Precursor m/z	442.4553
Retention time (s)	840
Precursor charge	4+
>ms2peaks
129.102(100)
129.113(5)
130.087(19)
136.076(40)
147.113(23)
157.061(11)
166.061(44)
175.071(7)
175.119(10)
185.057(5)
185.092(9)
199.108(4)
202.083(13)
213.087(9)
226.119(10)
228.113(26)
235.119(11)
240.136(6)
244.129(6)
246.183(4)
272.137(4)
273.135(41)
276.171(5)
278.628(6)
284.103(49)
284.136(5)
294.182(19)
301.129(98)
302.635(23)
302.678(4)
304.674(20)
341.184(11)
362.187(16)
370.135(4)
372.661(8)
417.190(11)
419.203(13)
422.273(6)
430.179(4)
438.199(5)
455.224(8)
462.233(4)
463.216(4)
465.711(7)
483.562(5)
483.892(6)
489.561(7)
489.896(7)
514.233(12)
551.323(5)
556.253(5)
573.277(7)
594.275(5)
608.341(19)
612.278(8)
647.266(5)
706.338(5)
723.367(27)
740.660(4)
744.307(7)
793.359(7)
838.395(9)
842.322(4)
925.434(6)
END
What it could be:
  YHPDKNSSDN[Deamidated]GEKFK | 99%
Modifications: deamidation on N10
Molecular formula: C76H111N21O28
Theoretical neutral mass: 1765.7907 Da
Precursor error: +0.8 ppm
Matched intensity: 64%
Protein match: DnaJ subfamily A (EmuJ_000101800, A0A087VYQ3)
Position in protein: 33-47
Species: Echinococcus multilocularis
Stretches of unproven order: Y1-H2, P3-S7
Ions assigned: y1+ = 147.113 | y2+ = 294.182 | y3+ = 422.273 | y4+ = 551.323 | y5+ = 608.341 | y5++ = 304.674 | y6+ = 723.367 | y6++ = 362.187 | y7+ = 838.395 | y8+ = 925.434 | y8++ = 463.216 | y13+++ = 489.561 | b2+ = 301.129 | y1-H2O+ = 129.102 | y1-NH3+ = 130.087 | y2-H2O+ = 276.171 | y6-NH3+ = 706.338 | y14-H2O++ = 793.359 | a2+ = 273.135 | precursor-NH3++++ = 438.199 | internal SS-H2O = 157.061 | internal SS = 175.071 | internal PD-CO = 185.092 | internal NS = 202.083 | internal PD = 213.087 | internal HP = 235.119 | internal DK = 244.129 | internal PDK = 341.184 | internal PDKN = 455.224 | internal GEKF = 462.233 | imm Y = 136.076 | y13+++ M+1 = 489.896

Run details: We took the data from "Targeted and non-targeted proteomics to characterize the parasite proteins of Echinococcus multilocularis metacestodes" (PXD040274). Sample species: Echinococcus multilocularis. Conditions of this sample: material: metacestode vesicle tissue; method: nanoLC C18, Q Exactive, data-dependent label-free. Digestion protease: trypsin. Dissociation method: HCD.